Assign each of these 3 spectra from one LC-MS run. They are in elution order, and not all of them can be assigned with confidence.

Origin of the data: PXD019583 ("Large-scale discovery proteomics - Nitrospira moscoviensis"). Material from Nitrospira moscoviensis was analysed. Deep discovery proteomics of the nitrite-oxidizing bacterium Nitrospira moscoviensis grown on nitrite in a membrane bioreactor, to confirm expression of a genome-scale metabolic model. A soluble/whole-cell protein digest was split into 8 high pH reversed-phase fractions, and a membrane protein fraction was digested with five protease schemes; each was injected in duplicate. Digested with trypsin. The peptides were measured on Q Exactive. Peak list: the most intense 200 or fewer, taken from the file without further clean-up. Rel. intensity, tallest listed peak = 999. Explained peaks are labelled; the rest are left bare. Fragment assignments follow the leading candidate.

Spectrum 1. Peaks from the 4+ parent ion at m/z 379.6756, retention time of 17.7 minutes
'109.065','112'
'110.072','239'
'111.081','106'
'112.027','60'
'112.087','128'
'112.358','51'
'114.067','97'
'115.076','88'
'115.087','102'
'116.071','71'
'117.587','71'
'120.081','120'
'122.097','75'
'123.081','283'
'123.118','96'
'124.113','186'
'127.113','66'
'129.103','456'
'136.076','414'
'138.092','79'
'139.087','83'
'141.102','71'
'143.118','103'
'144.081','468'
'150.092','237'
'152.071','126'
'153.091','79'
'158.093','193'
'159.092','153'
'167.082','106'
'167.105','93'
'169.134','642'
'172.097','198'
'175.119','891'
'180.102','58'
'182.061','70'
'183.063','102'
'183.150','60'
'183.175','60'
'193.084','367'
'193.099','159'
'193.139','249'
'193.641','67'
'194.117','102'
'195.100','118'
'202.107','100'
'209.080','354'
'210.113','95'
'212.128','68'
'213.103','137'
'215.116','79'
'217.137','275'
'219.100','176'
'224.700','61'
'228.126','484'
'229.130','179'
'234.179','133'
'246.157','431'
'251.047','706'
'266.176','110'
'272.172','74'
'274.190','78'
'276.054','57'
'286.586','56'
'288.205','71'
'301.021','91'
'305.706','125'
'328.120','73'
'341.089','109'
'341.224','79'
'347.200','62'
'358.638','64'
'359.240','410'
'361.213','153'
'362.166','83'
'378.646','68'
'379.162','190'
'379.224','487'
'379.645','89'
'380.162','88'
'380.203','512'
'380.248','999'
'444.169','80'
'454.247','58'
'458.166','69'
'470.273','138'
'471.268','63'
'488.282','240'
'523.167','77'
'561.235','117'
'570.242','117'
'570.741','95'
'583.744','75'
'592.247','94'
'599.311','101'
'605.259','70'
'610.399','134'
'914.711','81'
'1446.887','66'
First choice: unknown

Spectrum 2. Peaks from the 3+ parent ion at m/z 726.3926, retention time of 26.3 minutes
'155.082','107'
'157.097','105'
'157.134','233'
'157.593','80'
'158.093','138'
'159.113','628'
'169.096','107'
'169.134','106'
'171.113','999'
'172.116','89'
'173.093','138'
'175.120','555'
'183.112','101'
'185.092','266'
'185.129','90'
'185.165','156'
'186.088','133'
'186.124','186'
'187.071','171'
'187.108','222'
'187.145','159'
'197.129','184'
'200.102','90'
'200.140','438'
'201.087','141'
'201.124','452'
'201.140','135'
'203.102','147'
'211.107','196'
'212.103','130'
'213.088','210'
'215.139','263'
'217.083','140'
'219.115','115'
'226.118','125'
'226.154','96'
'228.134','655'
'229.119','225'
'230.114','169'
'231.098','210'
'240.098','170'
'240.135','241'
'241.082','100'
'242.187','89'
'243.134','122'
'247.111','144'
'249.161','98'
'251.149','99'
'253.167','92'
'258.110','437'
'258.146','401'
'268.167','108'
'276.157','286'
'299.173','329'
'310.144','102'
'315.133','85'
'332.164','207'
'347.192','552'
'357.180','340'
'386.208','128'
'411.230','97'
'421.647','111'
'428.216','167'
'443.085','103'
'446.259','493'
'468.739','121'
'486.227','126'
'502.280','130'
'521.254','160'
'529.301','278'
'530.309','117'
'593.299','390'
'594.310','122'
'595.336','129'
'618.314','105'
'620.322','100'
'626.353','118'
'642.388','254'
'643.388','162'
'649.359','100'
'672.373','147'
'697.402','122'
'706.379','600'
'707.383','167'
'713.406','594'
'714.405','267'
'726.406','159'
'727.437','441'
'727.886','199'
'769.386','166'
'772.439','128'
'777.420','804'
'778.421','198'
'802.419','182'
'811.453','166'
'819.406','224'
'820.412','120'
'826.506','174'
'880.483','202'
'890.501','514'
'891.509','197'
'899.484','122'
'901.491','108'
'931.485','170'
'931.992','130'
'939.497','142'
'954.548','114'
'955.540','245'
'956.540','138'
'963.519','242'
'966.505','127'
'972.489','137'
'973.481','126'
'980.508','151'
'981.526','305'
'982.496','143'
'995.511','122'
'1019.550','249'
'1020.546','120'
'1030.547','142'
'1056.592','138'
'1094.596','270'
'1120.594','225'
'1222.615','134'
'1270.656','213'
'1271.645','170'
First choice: no peptide assigned

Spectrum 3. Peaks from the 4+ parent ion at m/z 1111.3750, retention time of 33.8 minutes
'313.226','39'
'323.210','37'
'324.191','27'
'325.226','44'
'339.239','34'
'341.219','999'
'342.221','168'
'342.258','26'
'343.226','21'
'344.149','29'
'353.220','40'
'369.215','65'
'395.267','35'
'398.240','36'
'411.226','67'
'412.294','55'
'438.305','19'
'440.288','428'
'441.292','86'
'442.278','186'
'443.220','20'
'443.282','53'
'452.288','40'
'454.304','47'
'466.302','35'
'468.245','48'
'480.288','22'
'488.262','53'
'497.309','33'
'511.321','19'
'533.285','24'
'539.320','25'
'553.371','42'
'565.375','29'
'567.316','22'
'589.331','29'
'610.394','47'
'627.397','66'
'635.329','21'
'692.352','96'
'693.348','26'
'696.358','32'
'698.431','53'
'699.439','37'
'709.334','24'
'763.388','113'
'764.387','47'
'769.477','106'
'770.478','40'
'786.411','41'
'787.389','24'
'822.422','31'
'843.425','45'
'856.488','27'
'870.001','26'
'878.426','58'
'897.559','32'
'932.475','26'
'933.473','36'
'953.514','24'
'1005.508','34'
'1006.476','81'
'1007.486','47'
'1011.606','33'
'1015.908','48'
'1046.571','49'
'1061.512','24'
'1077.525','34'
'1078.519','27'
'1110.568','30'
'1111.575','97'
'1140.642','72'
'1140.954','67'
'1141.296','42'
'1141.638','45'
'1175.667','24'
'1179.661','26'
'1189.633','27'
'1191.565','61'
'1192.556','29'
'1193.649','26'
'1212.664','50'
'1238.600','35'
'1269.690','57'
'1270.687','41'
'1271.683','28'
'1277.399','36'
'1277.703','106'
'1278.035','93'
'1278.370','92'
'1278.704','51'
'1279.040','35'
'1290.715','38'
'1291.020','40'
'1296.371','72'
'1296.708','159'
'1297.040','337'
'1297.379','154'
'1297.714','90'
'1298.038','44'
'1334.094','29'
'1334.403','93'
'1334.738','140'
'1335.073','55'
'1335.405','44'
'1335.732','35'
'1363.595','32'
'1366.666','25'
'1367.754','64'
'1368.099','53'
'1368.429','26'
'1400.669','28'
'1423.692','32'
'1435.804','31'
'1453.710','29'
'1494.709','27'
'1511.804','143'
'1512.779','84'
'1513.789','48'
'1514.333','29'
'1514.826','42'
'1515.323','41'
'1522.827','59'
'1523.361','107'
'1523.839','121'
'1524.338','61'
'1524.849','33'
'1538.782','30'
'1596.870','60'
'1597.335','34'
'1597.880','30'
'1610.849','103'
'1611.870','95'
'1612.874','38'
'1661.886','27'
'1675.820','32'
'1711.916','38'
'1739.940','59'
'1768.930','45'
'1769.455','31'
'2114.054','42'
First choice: not identified